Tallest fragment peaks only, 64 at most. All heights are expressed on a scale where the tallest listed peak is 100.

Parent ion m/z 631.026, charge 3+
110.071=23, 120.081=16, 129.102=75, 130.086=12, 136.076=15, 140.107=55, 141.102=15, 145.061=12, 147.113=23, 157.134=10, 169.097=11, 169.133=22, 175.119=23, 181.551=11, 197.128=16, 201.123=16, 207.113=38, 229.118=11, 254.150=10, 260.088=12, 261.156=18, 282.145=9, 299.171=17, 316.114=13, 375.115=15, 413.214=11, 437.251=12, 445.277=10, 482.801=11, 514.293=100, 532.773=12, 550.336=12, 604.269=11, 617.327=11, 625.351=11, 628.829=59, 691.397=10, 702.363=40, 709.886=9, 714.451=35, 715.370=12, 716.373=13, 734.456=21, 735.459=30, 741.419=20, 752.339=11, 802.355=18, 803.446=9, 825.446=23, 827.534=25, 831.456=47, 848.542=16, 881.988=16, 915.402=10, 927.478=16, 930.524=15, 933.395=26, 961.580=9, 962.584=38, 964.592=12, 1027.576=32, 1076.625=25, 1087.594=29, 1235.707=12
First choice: KLDEAVAEAHLGK[Propionyl]LNVK
Chance of being right: 0.85
Competing matches: -
Formula: C84H143N23O26
Calculated monoisotopic mass: 1890.0575 Da
Source protein: Adenosylhomocysteinase (AHCY, P23526)
Organism: Homo sapiens
Order taken from the database: D3-V6, A7-A9, G12-K13, L14-V16
Peak labels:
mz,ion
110.071,Imm-H
129.102,y1-H2O
130.086,y1-NH3
147.113,y1
482.801,y8²⁺
532.773,b10²⁺
625.351,precursor-NH3³⁺
709.886,b13²⁺
714.451,y6
825.446,y15²⁺
827.534,y7
881.988,y16²⁺
927.478,b9
964.592,y8
1235.707,y11

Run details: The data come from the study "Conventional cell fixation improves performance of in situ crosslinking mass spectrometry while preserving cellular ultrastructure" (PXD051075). Organisms in this study: Escherichia coli and Homo sapiens. Cleavage enzyme: trypsin. The measurements used Orbitrap Eclipse as the mass spectrometer and HCD for fragmentation.